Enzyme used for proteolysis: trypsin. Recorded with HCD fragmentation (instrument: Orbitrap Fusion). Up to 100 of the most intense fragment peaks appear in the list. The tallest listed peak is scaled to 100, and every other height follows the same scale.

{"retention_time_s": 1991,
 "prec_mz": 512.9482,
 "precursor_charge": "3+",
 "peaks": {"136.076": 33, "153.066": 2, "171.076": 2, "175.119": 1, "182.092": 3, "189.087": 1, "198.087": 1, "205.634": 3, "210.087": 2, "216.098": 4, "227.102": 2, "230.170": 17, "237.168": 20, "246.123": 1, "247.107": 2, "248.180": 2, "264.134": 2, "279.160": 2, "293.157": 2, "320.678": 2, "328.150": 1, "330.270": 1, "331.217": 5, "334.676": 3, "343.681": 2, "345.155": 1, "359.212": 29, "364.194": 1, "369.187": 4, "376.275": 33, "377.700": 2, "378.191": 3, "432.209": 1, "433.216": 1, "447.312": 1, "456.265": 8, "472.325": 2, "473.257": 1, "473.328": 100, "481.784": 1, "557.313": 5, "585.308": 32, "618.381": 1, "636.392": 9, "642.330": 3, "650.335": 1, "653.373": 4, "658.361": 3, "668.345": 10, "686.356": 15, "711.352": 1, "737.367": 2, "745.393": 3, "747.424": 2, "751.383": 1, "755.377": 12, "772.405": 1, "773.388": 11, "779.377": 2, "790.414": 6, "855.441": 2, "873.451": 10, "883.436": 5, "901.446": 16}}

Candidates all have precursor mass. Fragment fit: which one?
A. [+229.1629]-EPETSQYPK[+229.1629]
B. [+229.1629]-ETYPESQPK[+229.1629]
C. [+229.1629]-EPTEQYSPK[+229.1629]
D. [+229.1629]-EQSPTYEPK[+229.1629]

A ([+229.1629]-EPETSQYPK[+229.1629]). Matching the b and y ions to the spectrum gives 10 for A, 4 for B, 7 for C and 5 for D.

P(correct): 99%
Explained peaks: 136.076 is immonium Y | 171.076 is int. TS-H2O | 189.087 is int. TS | 198.087 is int. SQ-H2O | 216.098 is int. SQ | 227.102 is int. PE | 230.170 is cleaved tag | 237.168 is y(2)²⁺ | 328.150 is int. PET | 331.217 is a(1) | 359.212 is b(1) | 376.275 is y(1) | 456.265 is b(2) | 473.328 is y(2) | 557.313 is a(3) | 585.308 is b(3) | 618.381 is y(3)-H2O | 636.392 is y(3) | 658.361 is a(4) | 668.345 is b(4)-H2O | 686.356 is b(4) | 745.393 is a(5) | 747.424 is y(4)-NH3 | 755.377 is b(5)-H2O | 773.388 is b(5) | 873.451 is a(6) | 883.436 is b(6)-H2O | 901.446 is b(6)